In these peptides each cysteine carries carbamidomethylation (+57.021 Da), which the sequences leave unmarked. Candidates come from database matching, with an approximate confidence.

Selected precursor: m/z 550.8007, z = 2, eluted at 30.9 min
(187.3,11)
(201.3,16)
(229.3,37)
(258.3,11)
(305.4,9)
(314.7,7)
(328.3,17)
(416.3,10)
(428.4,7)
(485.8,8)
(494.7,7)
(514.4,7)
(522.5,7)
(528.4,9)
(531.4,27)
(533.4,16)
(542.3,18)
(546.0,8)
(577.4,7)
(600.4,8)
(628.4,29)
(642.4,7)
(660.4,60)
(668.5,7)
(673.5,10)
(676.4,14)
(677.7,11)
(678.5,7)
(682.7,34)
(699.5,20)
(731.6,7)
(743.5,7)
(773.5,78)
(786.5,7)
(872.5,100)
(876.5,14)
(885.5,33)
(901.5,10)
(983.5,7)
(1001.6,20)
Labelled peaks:
m/z 872.5: y8
m/z 773.5: y7
m/z 660.4: y6
m/z 229.3: b2
m/z 531.4: y5
m/z 1001.6: y9
m/z 328.3: b3
m/z 201.3: a2
m/z 416.3: y4
m/z 514.4: y5-17
m/z 642.4: y6-18
m/z 983.5: y9-18
Peptide candidates: {"VEVLEDAIGR": 0.99}
Mods: none
Monoisotopic mass: 1099.5873 Da
Bond coverage: 6 of 9
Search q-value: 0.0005
Order taken from the database: A7-R10

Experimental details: Enzymatic digestion was performed using trypsin. What were the spectra measured on? Orbitrap Fusion Lumos. The fragment scans are low resolution (about ±0.5 m/z).